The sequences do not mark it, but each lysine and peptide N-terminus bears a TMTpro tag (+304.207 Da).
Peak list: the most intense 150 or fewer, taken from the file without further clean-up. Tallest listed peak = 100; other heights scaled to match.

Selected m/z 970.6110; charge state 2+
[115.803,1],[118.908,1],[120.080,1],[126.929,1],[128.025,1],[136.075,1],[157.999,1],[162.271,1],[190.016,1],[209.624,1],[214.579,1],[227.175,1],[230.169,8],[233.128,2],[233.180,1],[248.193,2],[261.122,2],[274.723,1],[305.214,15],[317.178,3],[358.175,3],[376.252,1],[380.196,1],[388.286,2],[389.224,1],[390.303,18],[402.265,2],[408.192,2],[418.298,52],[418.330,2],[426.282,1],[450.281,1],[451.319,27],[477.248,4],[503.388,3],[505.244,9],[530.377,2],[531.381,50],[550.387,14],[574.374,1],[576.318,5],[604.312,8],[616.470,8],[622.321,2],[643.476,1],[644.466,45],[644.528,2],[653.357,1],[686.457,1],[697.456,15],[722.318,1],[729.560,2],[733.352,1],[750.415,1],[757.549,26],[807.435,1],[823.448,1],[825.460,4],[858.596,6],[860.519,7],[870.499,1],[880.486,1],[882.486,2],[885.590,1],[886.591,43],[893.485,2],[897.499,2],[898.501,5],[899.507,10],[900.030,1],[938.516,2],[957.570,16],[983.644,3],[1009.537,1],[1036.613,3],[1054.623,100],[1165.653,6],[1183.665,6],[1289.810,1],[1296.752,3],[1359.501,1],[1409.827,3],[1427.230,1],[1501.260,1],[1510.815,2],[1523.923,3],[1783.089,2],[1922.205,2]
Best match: ILILEPPYFVK
How sure: very strong, 99%
Molecular formula: C84[13C]14H156N14[15N]4O21 | Theoretical neutral mass: 1939.2044 Da | Backbone bonds with an ion: 10 of 10 | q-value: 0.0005 | Neutral mass: 1939.207 Da | Residues the ladder does not order: none
Ion assignments:
- 120.080: imm. F
- 136.075: imm. Y
- 227.175: int LI
- 233.128: int PY-CO
- 261.122: int PY
- 305.214: cleaved tag
- 358.175: int PPY
- 390.303: a(1)+
- 408.192: int PYF
- 418.298: b(1)+
- 451.319: y(1)+
- 503.388: a(2)+
- 505.244: int PPYF
- 531.381: b(2)+
- 550.387: y(2)+
- 604.312: int PPYFV
- 616.470: a(3)+
- 644.466: b(3)+
- 697.456: y(3)+
- 757.549: b(4)+
- 858.596: a(5)+
- 860.519: y(4)+
- 886.591: b(5)+
- 957.570: y(5)+
- 983.644: b(6)+
- 1054.623: y(6)+
- 1165.653: y(7)-H2O+
- 1183.665: y(7)+
- 1296.752: y(8)+
- 1409.827: y(9)+

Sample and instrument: Material from Mus musculus was analysed. Recorded for this sample: strain: C57BL/6J; genotype: wild type; mixed in run: ages 6, 15, 24 and 30 months. The proteins were cleaved with trypsin. Measured on Orbitrap Fusion Lumos.